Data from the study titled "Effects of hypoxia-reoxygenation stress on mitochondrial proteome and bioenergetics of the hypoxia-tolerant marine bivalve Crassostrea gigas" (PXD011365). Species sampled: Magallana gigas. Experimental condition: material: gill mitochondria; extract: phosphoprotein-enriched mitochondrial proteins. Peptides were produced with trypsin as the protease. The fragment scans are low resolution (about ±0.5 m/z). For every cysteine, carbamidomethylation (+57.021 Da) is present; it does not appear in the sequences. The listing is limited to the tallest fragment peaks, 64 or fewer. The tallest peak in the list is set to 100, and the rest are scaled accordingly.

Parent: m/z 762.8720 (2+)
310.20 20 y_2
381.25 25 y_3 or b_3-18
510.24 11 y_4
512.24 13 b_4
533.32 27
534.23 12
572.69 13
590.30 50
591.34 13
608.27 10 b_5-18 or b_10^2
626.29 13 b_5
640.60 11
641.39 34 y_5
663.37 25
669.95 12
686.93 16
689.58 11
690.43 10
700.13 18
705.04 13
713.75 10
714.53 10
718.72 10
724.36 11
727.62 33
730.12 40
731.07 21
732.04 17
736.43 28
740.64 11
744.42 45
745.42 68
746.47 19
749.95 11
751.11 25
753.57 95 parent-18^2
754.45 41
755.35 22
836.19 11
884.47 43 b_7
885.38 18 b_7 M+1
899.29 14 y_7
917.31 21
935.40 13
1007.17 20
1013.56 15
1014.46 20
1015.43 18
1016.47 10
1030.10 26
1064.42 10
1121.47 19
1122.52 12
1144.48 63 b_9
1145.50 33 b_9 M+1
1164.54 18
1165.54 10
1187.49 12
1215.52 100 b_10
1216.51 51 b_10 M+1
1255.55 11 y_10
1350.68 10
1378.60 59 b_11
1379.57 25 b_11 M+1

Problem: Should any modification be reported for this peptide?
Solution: None.

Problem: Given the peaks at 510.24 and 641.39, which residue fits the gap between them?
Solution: Observed 131.15, residue mass 131.04, matched to methionine (M).

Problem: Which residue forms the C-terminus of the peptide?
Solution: K (lysine).

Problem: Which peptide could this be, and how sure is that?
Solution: IRELNEEMEAYK (secure, 99%)

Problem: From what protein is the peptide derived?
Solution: Radixin (CGI_10017309, K1PUJ1), residues 382 to 393; the same sequence is also encoded elsewhere (other genes: 5).